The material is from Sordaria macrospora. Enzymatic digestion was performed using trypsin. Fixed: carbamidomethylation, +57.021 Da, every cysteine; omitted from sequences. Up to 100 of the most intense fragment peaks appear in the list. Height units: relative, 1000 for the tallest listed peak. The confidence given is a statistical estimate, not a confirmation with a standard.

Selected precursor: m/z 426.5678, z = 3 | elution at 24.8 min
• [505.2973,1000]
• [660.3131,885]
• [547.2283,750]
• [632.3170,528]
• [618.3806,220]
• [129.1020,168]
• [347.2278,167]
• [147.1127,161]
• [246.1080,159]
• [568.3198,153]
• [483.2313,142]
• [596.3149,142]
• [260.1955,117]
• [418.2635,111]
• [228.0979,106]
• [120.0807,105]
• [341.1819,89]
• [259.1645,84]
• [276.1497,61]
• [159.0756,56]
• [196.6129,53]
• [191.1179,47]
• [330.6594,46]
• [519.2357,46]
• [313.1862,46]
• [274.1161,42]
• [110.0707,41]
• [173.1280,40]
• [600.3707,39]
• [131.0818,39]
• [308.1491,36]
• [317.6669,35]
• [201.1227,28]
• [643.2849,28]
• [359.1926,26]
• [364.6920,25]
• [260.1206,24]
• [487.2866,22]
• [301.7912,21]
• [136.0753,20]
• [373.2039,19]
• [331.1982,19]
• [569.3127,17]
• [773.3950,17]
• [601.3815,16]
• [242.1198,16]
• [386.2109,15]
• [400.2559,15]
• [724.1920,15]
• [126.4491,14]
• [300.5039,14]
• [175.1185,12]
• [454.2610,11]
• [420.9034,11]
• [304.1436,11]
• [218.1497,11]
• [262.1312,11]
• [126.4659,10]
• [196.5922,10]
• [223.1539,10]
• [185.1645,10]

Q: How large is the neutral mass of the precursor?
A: 1276.682 Da, which is the difference m/z − 1.00728 multiplied by 3.

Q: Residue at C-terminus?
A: Lysine [K].

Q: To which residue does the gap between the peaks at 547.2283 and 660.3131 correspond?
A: The separation is 113.0848, consistent with leucine or isoleucine (L/I) at residue mass 113.0841.

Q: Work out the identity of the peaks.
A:
y1	147.1127
y2	260.1955
y3	347.2278
y4	418.2635
y5	505.2973
y6	618.3806
b2	304.1436
b4	547.2283
b4^2	274.1161
b5	660.3131
b5^2	330.6594
b6	773.3950
y1-H2O	129.1020
y4-H2O	400.2559
y4-NH3^2	201.1227
y5-H2O	487.2866
y6-H2O	600.3707
b4-CH4SO	483.2313
b5-CH4SO	596.3149
b5-NH3	643.2849
a2	276.1497
a4	519.2357
a5	632.3170
internal SA-CO	131.0818
internal SA	159.0756
internal SAS-H2O	228.0979
internal SAS	246.1080
internal ISAS	359.1926

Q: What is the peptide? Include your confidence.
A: M(+15.99)RENLISASLK
Conf.: 0.99

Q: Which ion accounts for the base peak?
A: Identity of m/z 505.2973: y5 - the last 5 residues (SASLK), charge 1+.